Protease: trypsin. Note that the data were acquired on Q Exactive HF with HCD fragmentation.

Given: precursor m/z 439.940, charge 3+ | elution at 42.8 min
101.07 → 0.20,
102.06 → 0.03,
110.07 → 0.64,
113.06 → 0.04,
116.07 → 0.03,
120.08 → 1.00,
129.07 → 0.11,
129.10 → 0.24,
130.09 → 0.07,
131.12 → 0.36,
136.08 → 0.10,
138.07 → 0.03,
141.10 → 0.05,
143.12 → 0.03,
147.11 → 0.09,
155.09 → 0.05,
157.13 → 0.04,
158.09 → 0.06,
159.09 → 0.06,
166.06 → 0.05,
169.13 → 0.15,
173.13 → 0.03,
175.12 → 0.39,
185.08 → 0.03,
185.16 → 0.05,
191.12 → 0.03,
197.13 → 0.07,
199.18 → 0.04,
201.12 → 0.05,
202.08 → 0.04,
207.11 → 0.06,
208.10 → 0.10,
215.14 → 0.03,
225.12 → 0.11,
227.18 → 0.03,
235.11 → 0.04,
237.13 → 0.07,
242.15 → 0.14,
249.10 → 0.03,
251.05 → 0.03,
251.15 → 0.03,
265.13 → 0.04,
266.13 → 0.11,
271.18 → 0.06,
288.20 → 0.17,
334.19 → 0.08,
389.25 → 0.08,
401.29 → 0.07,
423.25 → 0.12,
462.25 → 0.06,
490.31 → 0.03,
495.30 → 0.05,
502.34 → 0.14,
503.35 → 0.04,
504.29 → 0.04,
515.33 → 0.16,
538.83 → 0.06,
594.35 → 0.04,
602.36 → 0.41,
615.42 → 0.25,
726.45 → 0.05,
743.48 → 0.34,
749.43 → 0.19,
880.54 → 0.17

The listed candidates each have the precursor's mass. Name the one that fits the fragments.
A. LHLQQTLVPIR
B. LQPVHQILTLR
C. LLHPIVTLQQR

Final answer: B, LQPVHQILTLR.

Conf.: 99%
Ions assigned: 175.12 (y1) | 288.20 (y2) | 389.25 (y3) | 502.34 (y4) | 615.42 (y5) | 743.48 (y6) | 880.54 (y7) | 490.31 (y8++) | 538.83 (y9++) | 242.15 (b2) | 158.09 (y1-NH3) | 271.18 (y2-NH3) | 726.45 (y6-NH3) | 594.35 (y10-NH3++) | 225.12 (b2-NH3) | 334.19 (internal PVH) | 462.25 (internal QPVH) | 101.07 (Q immonium) | 110.07 (H immonium)